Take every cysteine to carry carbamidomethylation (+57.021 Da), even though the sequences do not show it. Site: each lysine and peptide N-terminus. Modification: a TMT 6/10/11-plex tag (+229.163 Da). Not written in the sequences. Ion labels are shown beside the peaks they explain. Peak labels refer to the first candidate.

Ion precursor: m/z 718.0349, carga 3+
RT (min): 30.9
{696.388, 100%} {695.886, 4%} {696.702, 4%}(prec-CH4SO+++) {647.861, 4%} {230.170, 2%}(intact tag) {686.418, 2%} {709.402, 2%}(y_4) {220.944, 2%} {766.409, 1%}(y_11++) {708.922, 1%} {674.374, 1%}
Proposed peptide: M[Oxidation]EDLRPFDGHDFAK, 0.60; another sequence or form, 0.40
Precursor neutral mass: 2151.083 Da

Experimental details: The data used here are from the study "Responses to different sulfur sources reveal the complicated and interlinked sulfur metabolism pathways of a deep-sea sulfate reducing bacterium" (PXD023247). The analysed material came from Oceanidesulfovibrio marinus. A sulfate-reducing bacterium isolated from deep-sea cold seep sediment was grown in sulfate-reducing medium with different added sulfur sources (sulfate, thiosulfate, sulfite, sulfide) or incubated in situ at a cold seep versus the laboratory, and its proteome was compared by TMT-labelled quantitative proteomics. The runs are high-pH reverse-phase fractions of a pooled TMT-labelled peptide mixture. Conditions of this sample: run type: fraction series; strain: CS1; material: cells. Protease used: trypsin. Spectra were recorded on Q Exactive Plus using HCD fragmentation.